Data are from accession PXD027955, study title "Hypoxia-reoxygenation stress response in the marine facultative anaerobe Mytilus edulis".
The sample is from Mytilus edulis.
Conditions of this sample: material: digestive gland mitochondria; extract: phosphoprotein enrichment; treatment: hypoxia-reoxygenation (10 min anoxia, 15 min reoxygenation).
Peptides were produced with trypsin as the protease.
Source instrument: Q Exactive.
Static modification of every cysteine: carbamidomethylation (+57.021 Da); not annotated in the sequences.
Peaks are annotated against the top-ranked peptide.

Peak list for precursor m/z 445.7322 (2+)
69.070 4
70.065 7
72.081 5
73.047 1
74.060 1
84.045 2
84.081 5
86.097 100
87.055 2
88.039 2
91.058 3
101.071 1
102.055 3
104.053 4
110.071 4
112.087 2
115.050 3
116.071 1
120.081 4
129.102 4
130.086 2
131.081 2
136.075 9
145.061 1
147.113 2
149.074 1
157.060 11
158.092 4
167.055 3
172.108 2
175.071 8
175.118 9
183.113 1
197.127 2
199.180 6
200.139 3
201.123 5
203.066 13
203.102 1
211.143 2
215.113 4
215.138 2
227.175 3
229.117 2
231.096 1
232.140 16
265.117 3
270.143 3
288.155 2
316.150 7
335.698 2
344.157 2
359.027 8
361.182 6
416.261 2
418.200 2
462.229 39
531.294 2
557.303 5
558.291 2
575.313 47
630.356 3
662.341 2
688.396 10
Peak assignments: y1 +R = 175.12, y2 +G = 232.14, y3 +E = 361.18, y4 +T = 462.23, y5 +L = 575.31, y6 +I = 688.40, b2 +SD = 203.07, b3 +I = 316.15, y1-NH3 = 158.09, y2-NH3 = 215.11, y3-NH3 = 344.16, y5-H2O = 557.30, y5-NH3 = 558.29, y6-H2O^2 = 335.70, a2 = 175.07, a3 = 288.16, internal LT-H2O = 197.13, internal IL-CO = 199.18, internal DI-CO = 201.12, internal TE-CO = 203.10, internal LT = 215.14, internal IL = 227.18, internal DI = 229.12, internal TE = 231.10, immonium T = 74.06, immonium E-H2O = 84.05, immonium L/I = 86.10, immonium D = 88.04, immonium E = 102.06, immonium R-NH3 = 112.09
First choice: SDILTEGR
How sure: near certain, 99%
Alternatives: none
Mods: none | Formula: C36H63N11O15 | Precursor mass error: -0.7 ppm | Matched intensity: 73% | Stretches of unproven order: S1-D2